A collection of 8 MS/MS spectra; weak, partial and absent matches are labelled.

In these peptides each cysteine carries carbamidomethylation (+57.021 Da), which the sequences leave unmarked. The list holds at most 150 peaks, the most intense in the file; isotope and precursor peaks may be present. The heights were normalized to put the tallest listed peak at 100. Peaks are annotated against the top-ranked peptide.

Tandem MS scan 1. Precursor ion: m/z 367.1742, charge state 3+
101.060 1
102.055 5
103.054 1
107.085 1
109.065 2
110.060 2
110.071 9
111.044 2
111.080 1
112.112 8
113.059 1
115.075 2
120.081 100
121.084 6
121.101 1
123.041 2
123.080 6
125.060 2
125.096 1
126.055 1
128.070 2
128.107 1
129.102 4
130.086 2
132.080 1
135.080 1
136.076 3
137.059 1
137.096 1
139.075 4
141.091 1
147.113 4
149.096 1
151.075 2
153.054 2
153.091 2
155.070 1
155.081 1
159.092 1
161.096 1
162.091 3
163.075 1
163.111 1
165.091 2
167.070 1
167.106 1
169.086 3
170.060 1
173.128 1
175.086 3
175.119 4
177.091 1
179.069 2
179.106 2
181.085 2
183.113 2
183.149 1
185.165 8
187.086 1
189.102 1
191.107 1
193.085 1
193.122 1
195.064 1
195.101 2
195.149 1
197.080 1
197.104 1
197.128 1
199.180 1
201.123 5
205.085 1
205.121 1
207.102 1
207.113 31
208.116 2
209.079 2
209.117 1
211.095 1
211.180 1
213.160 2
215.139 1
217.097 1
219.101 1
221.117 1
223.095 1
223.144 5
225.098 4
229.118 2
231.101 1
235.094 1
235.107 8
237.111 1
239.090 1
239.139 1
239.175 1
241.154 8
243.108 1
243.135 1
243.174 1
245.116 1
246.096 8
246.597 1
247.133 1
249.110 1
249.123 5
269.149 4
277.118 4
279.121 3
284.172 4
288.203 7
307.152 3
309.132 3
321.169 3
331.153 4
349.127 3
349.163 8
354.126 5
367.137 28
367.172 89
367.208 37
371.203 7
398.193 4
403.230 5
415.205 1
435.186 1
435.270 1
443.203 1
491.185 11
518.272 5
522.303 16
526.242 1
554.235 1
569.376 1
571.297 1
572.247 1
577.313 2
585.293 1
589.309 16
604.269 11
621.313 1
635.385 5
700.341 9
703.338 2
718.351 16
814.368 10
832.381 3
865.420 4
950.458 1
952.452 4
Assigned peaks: none
Candidate: unassigned

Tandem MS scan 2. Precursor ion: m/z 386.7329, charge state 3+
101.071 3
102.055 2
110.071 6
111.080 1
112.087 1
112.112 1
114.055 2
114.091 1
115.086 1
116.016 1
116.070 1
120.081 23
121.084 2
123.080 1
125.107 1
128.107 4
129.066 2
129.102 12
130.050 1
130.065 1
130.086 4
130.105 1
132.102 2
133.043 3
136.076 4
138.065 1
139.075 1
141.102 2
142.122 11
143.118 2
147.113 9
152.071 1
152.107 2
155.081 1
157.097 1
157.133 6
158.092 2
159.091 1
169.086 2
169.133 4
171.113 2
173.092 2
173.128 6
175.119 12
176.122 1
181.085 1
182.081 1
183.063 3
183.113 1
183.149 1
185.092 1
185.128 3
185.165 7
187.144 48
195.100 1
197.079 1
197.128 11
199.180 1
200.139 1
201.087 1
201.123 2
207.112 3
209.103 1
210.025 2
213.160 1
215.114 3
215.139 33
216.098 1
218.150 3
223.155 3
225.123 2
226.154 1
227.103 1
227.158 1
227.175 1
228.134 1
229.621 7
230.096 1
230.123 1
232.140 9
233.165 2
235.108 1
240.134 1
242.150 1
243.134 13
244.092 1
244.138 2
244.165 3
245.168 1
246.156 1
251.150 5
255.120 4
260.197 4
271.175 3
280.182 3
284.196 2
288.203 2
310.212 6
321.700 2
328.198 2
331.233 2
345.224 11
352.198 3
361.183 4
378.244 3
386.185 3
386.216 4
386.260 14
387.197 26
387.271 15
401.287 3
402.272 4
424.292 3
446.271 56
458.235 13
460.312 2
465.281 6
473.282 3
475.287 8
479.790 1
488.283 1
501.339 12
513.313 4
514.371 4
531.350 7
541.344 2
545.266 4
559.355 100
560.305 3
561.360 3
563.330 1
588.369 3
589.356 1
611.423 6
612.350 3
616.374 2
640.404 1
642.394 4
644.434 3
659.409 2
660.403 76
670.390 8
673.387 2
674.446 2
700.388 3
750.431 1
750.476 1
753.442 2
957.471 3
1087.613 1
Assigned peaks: none
Candidate: unknown

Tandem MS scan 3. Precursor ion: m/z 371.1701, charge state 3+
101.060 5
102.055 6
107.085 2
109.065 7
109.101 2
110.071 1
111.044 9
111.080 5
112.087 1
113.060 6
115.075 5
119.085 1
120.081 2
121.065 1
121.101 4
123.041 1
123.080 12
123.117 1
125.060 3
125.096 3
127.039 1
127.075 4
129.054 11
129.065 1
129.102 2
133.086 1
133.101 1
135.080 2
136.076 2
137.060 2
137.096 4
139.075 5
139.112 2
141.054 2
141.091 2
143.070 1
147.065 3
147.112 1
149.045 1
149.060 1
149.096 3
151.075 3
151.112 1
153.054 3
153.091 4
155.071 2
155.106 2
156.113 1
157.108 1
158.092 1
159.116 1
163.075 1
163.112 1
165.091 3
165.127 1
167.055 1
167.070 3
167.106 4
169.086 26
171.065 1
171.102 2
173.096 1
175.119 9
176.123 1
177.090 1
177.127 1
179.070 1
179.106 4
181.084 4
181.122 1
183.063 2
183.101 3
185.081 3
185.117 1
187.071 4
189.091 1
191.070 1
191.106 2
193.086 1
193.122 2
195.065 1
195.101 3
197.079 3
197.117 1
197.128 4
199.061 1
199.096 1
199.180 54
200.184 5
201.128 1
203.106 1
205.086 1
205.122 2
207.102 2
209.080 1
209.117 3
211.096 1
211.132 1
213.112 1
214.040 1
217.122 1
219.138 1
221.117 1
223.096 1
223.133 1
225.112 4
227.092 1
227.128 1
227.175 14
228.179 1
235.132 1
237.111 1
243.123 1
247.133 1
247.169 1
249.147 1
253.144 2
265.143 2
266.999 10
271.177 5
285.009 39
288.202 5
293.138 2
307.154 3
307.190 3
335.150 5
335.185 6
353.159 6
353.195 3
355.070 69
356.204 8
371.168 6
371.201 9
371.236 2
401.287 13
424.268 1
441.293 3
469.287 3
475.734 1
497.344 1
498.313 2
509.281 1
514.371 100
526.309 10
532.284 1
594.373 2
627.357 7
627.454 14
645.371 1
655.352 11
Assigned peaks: none
Candidate: unknown

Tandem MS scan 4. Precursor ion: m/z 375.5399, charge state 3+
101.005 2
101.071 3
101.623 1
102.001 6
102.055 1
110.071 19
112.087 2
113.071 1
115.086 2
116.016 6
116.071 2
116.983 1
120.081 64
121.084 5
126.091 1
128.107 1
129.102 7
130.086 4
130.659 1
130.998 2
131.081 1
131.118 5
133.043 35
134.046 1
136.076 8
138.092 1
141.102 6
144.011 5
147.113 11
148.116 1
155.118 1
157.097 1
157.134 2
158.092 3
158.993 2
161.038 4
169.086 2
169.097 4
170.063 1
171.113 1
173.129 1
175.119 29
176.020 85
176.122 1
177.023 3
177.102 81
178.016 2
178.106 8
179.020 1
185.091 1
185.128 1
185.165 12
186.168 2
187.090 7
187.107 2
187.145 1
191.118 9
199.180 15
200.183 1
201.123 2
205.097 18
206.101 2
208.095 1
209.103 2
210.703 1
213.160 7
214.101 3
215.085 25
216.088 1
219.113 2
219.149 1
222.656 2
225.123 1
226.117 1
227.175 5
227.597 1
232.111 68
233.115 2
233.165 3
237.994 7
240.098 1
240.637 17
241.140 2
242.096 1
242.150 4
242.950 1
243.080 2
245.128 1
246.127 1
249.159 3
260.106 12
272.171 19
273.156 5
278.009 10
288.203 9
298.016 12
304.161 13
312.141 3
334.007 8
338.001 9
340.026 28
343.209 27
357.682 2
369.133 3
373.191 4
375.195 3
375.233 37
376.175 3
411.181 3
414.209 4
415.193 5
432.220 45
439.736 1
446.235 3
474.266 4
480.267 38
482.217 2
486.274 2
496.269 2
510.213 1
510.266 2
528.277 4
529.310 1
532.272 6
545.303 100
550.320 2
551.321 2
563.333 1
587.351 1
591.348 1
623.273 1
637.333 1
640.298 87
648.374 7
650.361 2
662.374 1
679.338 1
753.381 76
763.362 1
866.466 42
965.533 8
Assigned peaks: none
Candidate: unknown

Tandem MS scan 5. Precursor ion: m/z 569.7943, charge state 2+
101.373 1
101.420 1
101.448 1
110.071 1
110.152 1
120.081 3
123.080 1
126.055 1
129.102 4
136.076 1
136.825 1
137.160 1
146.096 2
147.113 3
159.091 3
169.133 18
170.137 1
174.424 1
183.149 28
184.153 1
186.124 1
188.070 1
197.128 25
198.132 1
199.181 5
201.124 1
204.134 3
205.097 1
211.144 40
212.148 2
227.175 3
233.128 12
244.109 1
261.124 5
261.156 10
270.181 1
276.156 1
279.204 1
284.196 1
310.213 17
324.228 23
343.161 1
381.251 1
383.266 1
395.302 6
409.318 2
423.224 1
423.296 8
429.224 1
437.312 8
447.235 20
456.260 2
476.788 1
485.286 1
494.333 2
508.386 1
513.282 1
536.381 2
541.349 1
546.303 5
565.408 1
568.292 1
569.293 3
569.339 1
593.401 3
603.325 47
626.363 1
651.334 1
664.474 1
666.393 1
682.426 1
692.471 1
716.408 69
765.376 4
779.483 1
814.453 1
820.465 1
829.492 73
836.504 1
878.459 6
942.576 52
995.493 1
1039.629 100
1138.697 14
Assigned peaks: none
Candidate: unknown

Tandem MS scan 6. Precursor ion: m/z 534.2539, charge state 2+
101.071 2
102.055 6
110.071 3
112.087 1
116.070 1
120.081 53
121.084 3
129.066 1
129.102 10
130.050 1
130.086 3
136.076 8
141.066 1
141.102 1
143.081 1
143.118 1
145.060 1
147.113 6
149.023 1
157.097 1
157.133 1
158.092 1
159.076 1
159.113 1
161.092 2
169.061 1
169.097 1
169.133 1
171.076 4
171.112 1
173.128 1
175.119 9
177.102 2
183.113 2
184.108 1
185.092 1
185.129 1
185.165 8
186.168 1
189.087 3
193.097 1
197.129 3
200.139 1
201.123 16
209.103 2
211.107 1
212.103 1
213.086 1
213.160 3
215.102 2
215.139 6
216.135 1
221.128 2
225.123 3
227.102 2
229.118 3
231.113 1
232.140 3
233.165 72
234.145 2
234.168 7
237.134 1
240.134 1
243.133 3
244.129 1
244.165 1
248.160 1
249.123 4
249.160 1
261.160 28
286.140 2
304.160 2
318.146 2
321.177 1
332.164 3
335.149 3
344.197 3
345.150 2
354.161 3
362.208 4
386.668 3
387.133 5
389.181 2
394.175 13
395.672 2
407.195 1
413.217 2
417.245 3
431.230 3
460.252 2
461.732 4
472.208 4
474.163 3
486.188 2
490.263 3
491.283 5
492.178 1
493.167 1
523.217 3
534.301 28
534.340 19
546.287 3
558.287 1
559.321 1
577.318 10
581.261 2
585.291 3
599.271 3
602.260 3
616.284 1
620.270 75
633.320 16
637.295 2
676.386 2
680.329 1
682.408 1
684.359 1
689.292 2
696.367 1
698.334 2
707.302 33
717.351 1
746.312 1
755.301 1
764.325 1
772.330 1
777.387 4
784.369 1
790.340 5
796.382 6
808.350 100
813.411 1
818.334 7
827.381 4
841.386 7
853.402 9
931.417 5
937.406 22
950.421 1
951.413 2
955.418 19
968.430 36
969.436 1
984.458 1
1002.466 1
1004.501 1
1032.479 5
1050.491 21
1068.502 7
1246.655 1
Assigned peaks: none
Candidate: unidentified

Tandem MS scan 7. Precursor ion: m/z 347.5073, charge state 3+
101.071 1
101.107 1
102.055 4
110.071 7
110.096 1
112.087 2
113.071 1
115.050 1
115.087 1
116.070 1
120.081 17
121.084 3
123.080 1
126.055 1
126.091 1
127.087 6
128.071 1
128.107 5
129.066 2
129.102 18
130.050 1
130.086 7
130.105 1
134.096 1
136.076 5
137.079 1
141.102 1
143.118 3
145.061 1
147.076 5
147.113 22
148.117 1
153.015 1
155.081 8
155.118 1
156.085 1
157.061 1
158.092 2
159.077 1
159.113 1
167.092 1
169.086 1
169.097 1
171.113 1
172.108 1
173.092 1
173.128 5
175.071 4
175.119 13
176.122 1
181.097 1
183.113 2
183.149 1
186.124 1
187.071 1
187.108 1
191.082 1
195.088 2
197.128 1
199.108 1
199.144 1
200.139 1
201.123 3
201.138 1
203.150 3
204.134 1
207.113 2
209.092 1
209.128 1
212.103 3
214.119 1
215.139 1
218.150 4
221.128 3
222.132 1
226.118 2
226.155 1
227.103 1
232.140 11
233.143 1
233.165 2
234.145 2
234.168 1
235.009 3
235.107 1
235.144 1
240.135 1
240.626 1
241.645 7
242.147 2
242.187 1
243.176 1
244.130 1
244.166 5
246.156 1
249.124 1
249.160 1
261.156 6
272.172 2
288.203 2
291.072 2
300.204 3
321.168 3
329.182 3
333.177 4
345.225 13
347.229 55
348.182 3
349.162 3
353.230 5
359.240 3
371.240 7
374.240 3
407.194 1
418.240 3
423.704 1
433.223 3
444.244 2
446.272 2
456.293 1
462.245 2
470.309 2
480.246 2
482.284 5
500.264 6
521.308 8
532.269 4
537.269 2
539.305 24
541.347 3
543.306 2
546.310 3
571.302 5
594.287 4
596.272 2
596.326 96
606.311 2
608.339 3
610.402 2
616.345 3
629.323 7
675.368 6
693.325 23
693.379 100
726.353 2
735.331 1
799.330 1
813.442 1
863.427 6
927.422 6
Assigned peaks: 101.107: Imm-K, 102.055: Imm-E, 120.081: Imm-F, 121.084: Imm-F M+1, 129.102: y1-H2O+, 130.086: y1-NH3+, 130.105: y1-H2O+ M+1, 147.113: y1+, 148.117: y1+ M+1, 167.092: y3++, 240.626: y4++, 242.187: b2+, 333.177: y3+, 480.246: y4+, 537.269: y5+, 735.331: y7-CH4SO+, 799.330: y7+, 863.427: y8-CH4SO+, 927.422: y8+
Candidate: LKDM[+15.9949]GFGEK
Certainty: leaning
Next best: none close

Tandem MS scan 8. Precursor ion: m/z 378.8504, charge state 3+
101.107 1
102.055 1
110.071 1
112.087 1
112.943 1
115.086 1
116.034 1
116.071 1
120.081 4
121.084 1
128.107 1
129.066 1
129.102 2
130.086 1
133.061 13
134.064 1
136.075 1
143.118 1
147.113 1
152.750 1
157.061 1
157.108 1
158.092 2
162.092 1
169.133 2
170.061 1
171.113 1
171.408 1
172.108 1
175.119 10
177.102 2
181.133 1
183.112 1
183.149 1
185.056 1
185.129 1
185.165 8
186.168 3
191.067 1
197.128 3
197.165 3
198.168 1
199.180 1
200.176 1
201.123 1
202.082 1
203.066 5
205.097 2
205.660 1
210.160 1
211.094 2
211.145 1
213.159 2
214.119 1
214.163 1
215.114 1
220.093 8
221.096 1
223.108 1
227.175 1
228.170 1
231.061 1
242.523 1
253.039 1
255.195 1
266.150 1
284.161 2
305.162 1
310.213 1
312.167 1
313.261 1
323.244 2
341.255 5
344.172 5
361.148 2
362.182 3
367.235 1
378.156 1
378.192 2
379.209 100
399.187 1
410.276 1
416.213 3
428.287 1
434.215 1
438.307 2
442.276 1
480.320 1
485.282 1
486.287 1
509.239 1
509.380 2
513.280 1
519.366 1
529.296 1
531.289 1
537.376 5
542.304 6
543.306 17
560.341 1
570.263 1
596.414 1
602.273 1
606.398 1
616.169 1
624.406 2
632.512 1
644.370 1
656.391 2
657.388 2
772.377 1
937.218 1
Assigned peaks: none
Candidate: unidentified

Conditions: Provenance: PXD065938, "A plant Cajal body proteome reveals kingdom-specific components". The sample was obtained from Nicotiana benthamiana. Protein cleavage by trypsin. The software merged each recognised isotope cluster into one peak at charge 1.